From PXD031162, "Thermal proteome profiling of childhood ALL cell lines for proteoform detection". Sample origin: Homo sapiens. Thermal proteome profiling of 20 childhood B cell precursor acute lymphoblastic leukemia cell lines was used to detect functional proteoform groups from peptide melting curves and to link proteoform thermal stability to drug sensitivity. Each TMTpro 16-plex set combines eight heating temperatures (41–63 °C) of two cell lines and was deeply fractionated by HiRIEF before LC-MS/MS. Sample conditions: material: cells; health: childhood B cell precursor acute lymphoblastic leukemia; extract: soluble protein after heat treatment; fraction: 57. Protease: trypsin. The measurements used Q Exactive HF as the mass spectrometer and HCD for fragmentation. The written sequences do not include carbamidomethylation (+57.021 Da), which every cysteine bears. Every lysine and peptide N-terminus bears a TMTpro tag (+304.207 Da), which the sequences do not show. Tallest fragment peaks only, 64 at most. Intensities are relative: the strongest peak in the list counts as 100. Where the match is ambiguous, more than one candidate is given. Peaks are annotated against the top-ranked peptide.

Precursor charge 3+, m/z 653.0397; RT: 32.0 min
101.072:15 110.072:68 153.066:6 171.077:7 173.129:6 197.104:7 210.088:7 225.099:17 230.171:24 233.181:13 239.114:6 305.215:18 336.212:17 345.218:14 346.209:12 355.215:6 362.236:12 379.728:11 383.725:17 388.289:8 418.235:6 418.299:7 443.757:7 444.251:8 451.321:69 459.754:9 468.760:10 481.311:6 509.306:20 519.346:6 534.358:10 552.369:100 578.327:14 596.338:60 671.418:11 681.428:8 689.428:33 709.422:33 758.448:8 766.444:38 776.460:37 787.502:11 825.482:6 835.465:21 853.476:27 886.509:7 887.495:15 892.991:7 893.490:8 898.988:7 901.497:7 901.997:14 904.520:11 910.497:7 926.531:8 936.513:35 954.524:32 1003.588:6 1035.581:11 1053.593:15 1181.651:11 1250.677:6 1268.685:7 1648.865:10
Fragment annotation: 101.072 [Imm-Q], 110.072 [Imm-H], 197.104 [internal SH-28], 225.099 [internal SH], 239.114 [internal HT], 305.215 [intact tag], 336.212 [y3-18^2+], 345.218 [y3^2+], 362.236 [b1], 379.728 [y4-18^2+], 443.757 [y5-18^2+], 444.251 [y5-17^2+], 451.321 [y1], 481.311 [a2], 509.306 [b2], 534.358 [y2-18], 552.369 [y2], 578.327 [b3-18], 596.338 [b3], 671.418 [y3-18], 681.428 [a4], 689.428 [y3], 709.422 [b4], 758.448 [y4-18], 766.444 [b5], 776.460 [y4], 825.482 [a6], 835.465 [b6-18], 853.476 [b6], 886.509 [y5-18], 887.495 [y5-17], 904.520 [y5], 926.531 [a7], 936.513 [b7-18], 954.524 [b7], 1003.588 [y6], 1035.581 [b8-18], 1053.593 [b8], 1181.651 [b9], 1250.677 [b10-18], 1268.685 [b10]
Interpretation: GFSLGSTVQSHTK - 0.99
PTMs: only the fixed ones; Mass error: +2.4 ppm; Intensity explained: 80%; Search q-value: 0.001; Source protein: Guanylate-binding protein 1 (GBP1, P32455); Protein positions: 64-76; Measured neutral mass: 1956.097 Da